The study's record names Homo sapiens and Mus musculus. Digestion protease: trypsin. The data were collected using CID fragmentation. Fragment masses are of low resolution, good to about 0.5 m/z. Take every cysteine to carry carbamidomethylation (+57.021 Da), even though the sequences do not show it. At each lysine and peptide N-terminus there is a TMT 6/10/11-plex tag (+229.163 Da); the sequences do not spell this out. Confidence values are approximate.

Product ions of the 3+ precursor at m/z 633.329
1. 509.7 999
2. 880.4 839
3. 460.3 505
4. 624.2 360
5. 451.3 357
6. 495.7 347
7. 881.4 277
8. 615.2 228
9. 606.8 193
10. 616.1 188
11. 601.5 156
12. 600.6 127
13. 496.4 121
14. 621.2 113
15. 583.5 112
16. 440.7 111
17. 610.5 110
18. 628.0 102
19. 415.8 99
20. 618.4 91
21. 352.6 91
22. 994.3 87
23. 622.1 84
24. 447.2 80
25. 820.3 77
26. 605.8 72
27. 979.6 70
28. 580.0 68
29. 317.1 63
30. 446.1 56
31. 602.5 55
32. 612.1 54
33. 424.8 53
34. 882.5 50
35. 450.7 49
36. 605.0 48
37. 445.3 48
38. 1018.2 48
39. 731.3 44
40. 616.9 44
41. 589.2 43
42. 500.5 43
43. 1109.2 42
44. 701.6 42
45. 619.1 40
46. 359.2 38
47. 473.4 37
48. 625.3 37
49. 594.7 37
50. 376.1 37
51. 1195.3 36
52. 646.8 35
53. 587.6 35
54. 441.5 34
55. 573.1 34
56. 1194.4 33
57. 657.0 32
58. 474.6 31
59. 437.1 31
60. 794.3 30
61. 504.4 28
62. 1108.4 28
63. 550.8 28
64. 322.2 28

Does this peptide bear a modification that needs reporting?
The answer is no.

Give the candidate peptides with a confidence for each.
EHHAGSAVPSTYAVSR
How sure: 99%
Other possibilities: none

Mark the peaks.
880.4: y8+
440.7: y8++
979.6: y9+
359.2: b1+
496.4: b2+
352.6: b4++
460.3: b7++
509.7: b8++
615.2: b3-H2O+
881.4: y8+ M+1